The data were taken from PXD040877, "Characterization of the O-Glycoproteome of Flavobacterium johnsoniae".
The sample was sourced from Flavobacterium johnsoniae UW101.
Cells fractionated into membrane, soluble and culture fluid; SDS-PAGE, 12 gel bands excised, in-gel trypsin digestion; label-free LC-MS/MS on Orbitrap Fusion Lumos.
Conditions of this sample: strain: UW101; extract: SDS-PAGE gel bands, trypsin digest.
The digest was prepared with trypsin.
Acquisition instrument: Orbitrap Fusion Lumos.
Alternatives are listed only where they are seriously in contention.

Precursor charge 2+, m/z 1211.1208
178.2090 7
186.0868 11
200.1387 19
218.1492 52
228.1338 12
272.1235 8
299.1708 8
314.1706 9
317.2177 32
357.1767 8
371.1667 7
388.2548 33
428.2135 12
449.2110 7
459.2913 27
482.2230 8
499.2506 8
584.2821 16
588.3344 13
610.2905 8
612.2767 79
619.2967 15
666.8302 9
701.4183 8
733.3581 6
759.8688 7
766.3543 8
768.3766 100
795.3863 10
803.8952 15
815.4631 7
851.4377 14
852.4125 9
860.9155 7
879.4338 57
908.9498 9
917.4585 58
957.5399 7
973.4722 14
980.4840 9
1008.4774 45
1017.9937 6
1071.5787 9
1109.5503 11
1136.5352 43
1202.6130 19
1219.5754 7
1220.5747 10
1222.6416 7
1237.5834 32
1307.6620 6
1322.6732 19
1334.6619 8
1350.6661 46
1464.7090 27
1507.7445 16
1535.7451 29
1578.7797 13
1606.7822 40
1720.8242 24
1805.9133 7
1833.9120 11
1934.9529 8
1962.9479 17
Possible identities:
#1 [Acetyl]-RYSYPGIEQTLNAANLEAAVAK: 0.30
Neutral mass: 2420.227 Da
Fragment assignments:
int(NA) 186.0868
y2-H2O 200.1387
y2 218.1492
int(LN) 228.1338
int(EAA) 272.1235
int(LNA) 299.1708
int(LEA) 314.1706
y3 317.2177
int(NLE) 357.1767
int(NAAN) 371.1667
y4 388.2548
int(GIEQ) 428.2135
b3 449.2110
y5 459.2913
a4 584.2821
y6 588.3344
b4 612.2767
b11-H2O^2 666.8302
y7 701.4183
b13-NH3^2 759.8688
b6 766.3543
b13^2 768.3766
b14-NH3^2 795.3863
b14^2 803.8952
y8 815.4631
a7 851.4377
b15^2 860.9155
b7 879.4338
b16-NH3^2 908.9498
b16^2 917.4585
y10 957.5399
b17-NH3^2 973.4722
a8 980.4840
b8 1008.4774
y11 1071.5787
b9 1136.5352
precursor-NH3^2 1202.6130
b10-H2O 1219.5754
b10-H2O 13C 1220.5747
b10 1237.5834
a11 1322.6732
b11 1350.6661
b12 1464.7090
a13 1507.7445
b13 1535.7451
a14 1578.7797
b14 1606.7822
b15 1720.8242
a16 1805.9133
b16 1833.9120
a17 1934.9529
b17 1962.9479